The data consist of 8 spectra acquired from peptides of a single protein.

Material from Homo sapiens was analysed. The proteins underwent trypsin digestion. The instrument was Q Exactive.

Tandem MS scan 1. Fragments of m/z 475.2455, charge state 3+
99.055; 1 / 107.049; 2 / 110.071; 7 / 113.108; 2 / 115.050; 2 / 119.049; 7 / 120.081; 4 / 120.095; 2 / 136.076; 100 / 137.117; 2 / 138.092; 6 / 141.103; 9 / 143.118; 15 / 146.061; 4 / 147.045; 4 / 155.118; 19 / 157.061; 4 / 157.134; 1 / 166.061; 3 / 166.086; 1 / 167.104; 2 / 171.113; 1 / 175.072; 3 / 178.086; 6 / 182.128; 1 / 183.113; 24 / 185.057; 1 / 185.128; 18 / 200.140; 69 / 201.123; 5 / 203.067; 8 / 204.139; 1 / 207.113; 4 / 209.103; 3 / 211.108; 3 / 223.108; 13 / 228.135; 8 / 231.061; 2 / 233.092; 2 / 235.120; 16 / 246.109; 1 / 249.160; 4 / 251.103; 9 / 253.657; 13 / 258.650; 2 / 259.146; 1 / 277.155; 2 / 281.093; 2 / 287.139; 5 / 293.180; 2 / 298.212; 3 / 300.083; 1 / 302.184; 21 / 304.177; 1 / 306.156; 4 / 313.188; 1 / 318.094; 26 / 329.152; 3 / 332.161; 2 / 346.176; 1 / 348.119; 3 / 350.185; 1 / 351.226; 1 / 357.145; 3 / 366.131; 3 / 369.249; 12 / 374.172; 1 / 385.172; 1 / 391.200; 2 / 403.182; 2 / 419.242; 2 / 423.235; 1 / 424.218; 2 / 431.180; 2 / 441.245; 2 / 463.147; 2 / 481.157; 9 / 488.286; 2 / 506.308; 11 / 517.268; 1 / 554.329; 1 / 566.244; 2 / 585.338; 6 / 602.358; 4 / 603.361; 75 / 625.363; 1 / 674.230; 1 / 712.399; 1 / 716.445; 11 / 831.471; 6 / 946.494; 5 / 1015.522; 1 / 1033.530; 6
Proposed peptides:
- NLYSDDIPHALR[Label:13C(6)15N(4)]	99%
Labelled peaks:
| m/z | ion |
|---|---|
| 136.076 | imm(Y) |
| 603.361 | y5 |
| 200.140 | a2 |
| 318.094 | internal-SDD |
| 302.184 | y5^2+ |
| 185.128 | y1 |
| 235.120 | internal-PH |
| 223.108 | internal-YS-CO |
| 253.657 | y4^2+ |
| 369.249 | y3 |
| 716.445 | y6 |
| 506.308 | y4 |
| 251.103 | internal-YS |
| 481.157 | internal-YSDD |
| 228.135 | b2 |
| 203.067 | internal-SD |
| 110.071 | imm(H) |
| 1033.530 | y9 |
| 831.471 | y7 |
| 946.494 | y8 |
| 306.156 | internal-PHA |
| 249.160 | internal-LY-CO |
| 298.212 | y2 |
| 209.103 | internal-HA |
| 175.072 | internal-SD-CO |
| 211.108 | b2-NH3 |
| 348.119 | internal-YSD-H2O |
| 366.131 | internal-YSD |
| 233.092 | internal-YS-H2O |
| 231.061 | internal-DD |
| 391.200 | b3 |
| 419.242 | internal-IPHA |
| 277.155 | internal-LY |
| 431.180 | internal-SDDI |
| 517.268 | y9^2+ |
| 374.172 | b3-NH3 |
| 185.057 | internal-SD-H2O |
| 300.083 | internal-SDD-H2O |
| 1015.522 | y9-H2O |

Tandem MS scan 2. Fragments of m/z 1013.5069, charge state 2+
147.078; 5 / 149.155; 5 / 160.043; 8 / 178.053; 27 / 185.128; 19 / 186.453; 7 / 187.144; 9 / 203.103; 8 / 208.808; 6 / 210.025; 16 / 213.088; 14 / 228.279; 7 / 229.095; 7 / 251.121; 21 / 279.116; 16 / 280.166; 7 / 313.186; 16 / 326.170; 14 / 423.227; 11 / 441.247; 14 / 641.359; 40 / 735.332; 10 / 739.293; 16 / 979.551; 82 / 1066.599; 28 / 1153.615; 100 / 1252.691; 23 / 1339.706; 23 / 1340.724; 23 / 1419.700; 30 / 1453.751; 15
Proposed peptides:
- ETIDNNSVSSPLQSLQQR[Label:13C(6)15N(4)]	99%
Labelled peaks:
| m/z | ion |
|---|---|
| 1153.615 | y10 |
| 979.551 | y8 |
| 641.359 | y5 |
| 1066.599 | y9 |
| 1339.706 | y12 |
| 1252.691 | y11 |
| 185.128 | y1 |
| 313.186 | y2 |
| 1453.751 | y13 |
| 326.170 | b3-H2O |
| 213.088 | b2-H2O |
| 441.247 | y3 |
| 203.103 | a2 |
| 229.095 | internal-NN |

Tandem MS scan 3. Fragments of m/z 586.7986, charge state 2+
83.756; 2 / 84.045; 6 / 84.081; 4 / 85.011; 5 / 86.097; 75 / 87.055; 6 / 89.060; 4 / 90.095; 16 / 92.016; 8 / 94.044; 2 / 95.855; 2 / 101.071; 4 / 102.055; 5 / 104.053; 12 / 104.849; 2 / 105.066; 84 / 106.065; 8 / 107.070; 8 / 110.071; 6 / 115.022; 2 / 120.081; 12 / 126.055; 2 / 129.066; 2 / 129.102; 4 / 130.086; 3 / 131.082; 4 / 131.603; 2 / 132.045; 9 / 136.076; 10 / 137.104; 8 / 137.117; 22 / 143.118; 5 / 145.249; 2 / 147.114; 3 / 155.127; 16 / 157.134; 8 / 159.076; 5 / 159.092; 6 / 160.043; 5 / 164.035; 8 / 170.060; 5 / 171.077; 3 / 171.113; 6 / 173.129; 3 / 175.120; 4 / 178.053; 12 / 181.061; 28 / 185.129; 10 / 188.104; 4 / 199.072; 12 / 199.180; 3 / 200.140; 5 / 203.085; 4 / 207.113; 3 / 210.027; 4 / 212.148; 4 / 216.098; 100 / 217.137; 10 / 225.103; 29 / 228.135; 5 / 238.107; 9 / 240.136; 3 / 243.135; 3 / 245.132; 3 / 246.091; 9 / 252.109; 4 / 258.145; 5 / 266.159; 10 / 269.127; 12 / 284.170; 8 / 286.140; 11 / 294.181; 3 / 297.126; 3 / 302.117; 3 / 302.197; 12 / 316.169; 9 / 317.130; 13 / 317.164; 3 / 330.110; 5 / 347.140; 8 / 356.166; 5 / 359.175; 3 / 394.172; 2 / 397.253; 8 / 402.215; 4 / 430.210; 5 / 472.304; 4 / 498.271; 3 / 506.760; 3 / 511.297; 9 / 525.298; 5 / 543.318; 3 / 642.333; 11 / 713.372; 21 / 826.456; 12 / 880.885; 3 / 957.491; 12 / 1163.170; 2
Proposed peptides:
- SQMLAMNIEK[Label:13C(6)15N(2)]	99%
Labelled peaks:
| m/z | ion |
|---|---|
| 216.098 | b2 |
| 86.097 | imm(L/I) |
| 137.117 | y1-H2O |
| 713.372 | y6 |
| 155.127 | y1 |
| 317.130 | internal-AMN |
| 957.491 | y8 |
| 104.053 | imm(M) |
| 199.072 | b2-NH3 |
| 826.456 | y7 |
| 642.333 | y5 |
| 266.159 | y2-H2O |
| 511.297 | y4 |
| 316.169 | internal-MLA |
| 284.170 | y2 |
| 397.253 | y3 |
| 347.140 | b3 |
| 87.055 | imm(N) |
| 84.045 | imm(E-H2O) |
| 430.210 | internal-LAMN |
| 330.110 | b3-NH3 |
| 102.055 | imm(E) |
| 101.071 | imm(Q) |
| 188.104 | a2 |
| 359.175 | internal-MNI |

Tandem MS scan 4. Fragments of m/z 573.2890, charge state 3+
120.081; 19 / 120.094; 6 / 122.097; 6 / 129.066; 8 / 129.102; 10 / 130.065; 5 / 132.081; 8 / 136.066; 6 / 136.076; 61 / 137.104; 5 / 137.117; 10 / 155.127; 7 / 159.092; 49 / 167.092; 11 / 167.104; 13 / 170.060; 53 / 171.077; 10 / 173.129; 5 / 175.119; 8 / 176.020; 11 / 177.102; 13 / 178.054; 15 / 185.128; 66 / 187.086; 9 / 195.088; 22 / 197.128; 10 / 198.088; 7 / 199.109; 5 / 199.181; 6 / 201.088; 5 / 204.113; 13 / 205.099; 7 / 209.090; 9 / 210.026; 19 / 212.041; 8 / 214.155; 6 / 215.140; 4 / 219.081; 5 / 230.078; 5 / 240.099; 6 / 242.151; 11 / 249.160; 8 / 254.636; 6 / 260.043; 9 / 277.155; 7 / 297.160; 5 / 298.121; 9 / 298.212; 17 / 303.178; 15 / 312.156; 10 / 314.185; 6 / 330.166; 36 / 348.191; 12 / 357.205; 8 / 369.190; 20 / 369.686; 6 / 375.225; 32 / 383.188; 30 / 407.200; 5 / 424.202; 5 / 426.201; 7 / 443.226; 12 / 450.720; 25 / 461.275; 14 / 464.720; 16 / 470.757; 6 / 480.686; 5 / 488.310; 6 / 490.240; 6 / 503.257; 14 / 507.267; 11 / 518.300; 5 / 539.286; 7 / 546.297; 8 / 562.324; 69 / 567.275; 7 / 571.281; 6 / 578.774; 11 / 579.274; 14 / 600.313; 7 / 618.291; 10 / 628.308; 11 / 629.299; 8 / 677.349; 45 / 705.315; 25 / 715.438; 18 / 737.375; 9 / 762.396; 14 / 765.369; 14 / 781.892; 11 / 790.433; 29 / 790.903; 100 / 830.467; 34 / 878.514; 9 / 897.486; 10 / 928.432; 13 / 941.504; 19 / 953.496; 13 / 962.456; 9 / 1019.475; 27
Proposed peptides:
- HGFR[Label:13C(6)15N(4)]QEYLDTLYR[Label:13C(6)15N(4)]	99%
Labelled peaks:
| m/z | ion |
|---|---|
| 790.903 | y12^2+ |
| 562.324 | y4 |
| 185.128 | y1 |
| 136.076 | imm(Y) |
| 677.349 | y5 |
| 330.166 | internal-LDT |
| 383.188 | b6^2+ |
| 790.433 | y6 |
| 195.088 | b2 |
| 120.081 | imm(F) |
| 464.720 | b7^2+ |
| 579.274 | b9^2+ iso1 |
| 461.275 | y3 |
| 762.396 | y11^2+ |
| 765.369 | b6 |
| 928.432 | b7 |
| 953.496 | y7 |
| 348.191 | y2 |
| 167.092 | a2 |
| 578.774 | b9^2+ |
| 781.892 | y12-H2O^2+ |
| 312.156 | internal-LDT-H2O |
| 737.375 | a6 |
| 629.299 | b10^2+ |
| 254.636 | b4^2+ |

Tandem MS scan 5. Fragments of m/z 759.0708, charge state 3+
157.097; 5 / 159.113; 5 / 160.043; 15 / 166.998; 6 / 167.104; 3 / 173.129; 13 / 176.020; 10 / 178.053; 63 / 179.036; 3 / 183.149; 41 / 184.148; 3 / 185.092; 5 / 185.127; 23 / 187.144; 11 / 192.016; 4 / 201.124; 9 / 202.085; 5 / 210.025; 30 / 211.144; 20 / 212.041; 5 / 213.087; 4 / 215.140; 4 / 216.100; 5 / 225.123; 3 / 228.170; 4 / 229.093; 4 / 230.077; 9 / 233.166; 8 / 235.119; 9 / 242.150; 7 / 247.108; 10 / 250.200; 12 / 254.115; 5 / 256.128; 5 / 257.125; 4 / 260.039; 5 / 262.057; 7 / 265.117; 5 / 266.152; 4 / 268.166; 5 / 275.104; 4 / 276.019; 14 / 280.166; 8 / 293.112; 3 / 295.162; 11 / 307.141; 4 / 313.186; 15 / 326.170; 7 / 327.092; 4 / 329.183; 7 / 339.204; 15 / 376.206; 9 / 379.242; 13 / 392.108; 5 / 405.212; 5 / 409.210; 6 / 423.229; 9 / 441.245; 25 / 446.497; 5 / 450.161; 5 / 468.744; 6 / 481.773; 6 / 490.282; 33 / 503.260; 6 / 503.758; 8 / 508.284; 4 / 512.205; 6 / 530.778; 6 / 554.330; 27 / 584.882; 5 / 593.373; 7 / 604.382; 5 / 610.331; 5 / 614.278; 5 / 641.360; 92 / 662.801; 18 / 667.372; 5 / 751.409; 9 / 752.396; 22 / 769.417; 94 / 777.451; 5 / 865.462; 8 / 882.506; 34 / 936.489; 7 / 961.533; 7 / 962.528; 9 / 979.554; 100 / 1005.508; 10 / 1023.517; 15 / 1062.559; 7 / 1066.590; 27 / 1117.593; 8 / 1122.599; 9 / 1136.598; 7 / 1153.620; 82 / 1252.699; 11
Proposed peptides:
- LK[Label:13C(6)15N(2)]ETIDNNSVSSPLQSLQQR[Label:13C(6)15N(4)]	99%
Labelled peaks:
| m/z | ion |
|---|---|
| 979.554 | y8 |
| 769.417 | y6 |
| 641.360 | y5 |
| 1153.620 | y10 |
| 183.149 | internal-PL-CO |
| 882.506 | y7 |
| 490.282 | y8^2+ |
| 554.330 | y4 |
| 1066.590 | y9 |
| 441.245 | y3 |
| 185.127 | y1 |
| 752.396 | y6-NH3 |
| 211.144 | internal-PL |
| 313.186 | y2 |
| 1023.517 | b9 |
| 339.204 | internal-PLQ |
| 173.129 | internal-SL-CO |
| 379.242 | b3 |
| 250.200 | b2 |
| 1252.699 | y11 |
| 187.144 | internal-TI-CO |
| 1005.508 | b9-H2O |
| 962.528 | y8-NH3 |
| 1122.599 | b10 |
| 376.206 | y6-H2O^2+ |
| 751.409 | y6-H2O |
| 230.077 | internal-DN |
| 201.124 | internal-SL |
| 961.533 | y8-H2O |
| 1136.598 | y10-NH3 |
| 936.489 | b8 |
| 593.373 | b5 |
| 242.150 | internal-LQ |
| 329.183 | internal-LQS |
| 481.773 | y8-NH3^2+ |
| 503.260 | b9-H2O^2+ |
| 468.744 | b8^2+ |
| 216.100 | internal-QS |
| 185.092 | internal-SP |
| 157.097 | y2^2+ |
| 257.125 | internal-QQ |
| 215.140 | internal-TI |
| 229.093 | internal-NN |

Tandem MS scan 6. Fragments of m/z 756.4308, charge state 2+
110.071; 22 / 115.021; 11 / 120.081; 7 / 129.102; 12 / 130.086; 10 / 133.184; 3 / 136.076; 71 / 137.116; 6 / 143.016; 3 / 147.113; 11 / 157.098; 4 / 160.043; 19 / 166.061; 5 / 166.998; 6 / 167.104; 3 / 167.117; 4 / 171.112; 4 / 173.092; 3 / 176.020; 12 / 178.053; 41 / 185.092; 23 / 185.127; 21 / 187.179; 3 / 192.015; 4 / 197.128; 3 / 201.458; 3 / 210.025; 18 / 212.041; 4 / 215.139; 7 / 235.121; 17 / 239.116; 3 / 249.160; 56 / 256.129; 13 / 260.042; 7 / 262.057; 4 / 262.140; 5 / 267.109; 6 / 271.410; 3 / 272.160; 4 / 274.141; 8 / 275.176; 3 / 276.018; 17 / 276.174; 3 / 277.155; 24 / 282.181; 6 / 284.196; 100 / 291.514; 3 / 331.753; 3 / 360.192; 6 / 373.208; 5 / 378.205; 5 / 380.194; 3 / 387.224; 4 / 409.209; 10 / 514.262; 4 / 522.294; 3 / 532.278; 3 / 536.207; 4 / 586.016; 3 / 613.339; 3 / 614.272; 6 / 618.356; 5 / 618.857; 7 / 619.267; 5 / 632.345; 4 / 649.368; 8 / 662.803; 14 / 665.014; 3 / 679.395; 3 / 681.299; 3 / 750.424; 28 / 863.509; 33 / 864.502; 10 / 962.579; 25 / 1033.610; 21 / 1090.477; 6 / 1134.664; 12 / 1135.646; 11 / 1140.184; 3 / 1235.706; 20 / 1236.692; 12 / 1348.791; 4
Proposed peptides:
- YLTTAVITNK[Label:13C(6)15N(2)]DVR[Label:13C(6)15N(4)]	99%
Labelled peaks:
| m/z | ion |
|---|---|
| 284.196 | y2 |
| 136.076 | imm(Y) |
| 249.160 | a2 |
| 863.509 | y7 |
| 750.424 | y6 |
| 962.579 | y8 |
| 277.155 | b2 |
| 1033.610 | y9 |
| 185.127 | y1 |
| 1235.706 | y11 |
| 256.129 | internal-TTA-H2O |
| 1134.664 | y10 |
| 274.141 | internal-TTA |
| 215.139 | internal-LT |
| 618.857 | y11^2+ iso1 |
| 360.192 | b3-H2O |
| 378.205 | b3 |
| 618.356 | y11^2+ |
| 373.208 | internal-TTAV |
| 171.112 | internal-AV |
| 1348.791 | y12 |
| 167.117 | y1-H2O |
| 387.224 | internal-LTTA |
| 272.160 | internal-TAV |
| 632.345 | y5-NH3 |
| 532.278 | b5-H2O |
| 197.128 | internal-LT-H2O |
| 173.092 | internal-TA |

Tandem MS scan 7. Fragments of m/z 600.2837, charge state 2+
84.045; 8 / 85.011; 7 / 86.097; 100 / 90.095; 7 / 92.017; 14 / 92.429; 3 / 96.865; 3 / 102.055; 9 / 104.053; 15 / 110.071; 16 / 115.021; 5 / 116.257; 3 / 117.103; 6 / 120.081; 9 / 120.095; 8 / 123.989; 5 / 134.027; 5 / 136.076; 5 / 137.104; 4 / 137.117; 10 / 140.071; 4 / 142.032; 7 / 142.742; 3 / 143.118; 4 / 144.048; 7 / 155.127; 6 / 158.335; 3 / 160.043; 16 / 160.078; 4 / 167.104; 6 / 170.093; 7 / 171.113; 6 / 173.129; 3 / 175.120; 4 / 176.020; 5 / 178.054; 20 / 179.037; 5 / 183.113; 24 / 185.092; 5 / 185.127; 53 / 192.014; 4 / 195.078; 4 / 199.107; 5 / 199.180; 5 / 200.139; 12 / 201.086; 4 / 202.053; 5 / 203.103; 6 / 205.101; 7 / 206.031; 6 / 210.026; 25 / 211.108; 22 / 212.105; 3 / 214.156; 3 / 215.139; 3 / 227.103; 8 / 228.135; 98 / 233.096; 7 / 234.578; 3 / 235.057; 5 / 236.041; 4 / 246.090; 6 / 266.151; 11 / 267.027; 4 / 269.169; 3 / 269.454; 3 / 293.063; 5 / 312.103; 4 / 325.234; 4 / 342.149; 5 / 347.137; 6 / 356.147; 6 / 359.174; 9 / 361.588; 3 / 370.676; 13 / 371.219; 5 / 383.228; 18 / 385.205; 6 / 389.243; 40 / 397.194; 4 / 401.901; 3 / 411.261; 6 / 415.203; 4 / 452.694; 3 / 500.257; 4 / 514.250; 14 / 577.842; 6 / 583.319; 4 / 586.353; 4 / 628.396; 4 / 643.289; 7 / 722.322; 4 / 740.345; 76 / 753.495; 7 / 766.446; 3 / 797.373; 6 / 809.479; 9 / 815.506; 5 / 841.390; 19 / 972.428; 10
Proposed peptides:
- LNMTPEEAER[Label:13C(6)15N(4)]	99%
Labelled peaks:
| m/z | ion |
|---|---|
| 86.097 | imm(L/I) |
| 228.135 | b2 |
| 740.345 | y6 |
| 185.127 | y1 |
| 211.108 | b2-NH3 |
| 841.390 | y7 |
| 104.053 | imm(M) |
| 514.250 | y4 |
| 370.676 | y6^2+ |
| 200.139 | a2 |
| 972.428 | y8 |
| 359.174 | b3 |
| 102.055 | imm(E) |
| 84.045 | imm(E-H2O) |
| 227.103 | internal-PE |
| 233.096 | internal-MT |
| 205.101 | internal-MT-CO |
| 643.289 | y5 |
| 385.205 | y3 |
| 356.147 | internal-PEE |
| 171.113 | internal-TP-CO |
| 246.090 | internal-NM |
| 347.137 | internal-NMT |
| 342.149 | b3-NH3 |
| 199.107 | internal-TP |
| 201.086 | internal-EA |
| 722.322 | y6-H2O |

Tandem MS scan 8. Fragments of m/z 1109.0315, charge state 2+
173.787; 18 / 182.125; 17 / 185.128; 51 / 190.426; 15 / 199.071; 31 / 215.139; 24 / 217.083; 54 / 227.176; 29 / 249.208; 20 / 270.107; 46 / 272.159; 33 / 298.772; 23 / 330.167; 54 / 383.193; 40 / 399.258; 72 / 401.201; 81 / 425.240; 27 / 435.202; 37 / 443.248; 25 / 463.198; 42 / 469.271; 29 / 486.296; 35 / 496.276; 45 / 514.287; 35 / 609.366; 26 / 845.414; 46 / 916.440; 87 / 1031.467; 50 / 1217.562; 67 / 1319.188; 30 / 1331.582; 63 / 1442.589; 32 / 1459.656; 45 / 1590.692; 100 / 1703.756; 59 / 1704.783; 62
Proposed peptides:
- LASEILMQNWDAAMEDLTR[Label:13C(6)15N(4)]	99%
Labelled peaks:
| m/z | ion |
|---|---|
| 1590.692 | y13 |
| 916.440 | y8 |
| 401.201 | b4 |
| 399.258 | y3 |
| 1217.562 | y10 |
| 1331.582 | y11 |
| 1703.756 | b15 |
| 217.083 | internal-SE |
| 330.167 | internal-SEI |
| 185.128 | b2 |
| 1031.467 | y9 |
| 845.414 | y7 |
| 1459.656 | y12 |
| 496.276 | b5-H2O |
| 383.193 | b4-H2O |
| 514.287 | b5 |
| 272.159 | b3 |
| 199.071 | internal-SE-H2O |
| 227.176 | internal-IL |
| 609.366 | b6-H2O |
| 443.248 | internal-SEIL |
| 215.139 | internal-LT |

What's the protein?
Eukaryotic translation initiation factor 3 subunit E (EIF3E, P60228).

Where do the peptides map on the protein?
NLYSDDIPHALR (60-71), HGFRQEYLDTLYR (121-133), LASEILMQNWDAAMEDLTR (173-191), LKETIDNNSVSSPLQSLQQR (192-211), ETIDNNSVSSPLQSLQQR (194-211), YLTTAVITNKDVR (256-268), LNMTPEEAER (360-369), SQMLAMNIEK (415-424).

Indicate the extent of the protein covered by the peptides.
22% of the sequence (97 out of 445 residues).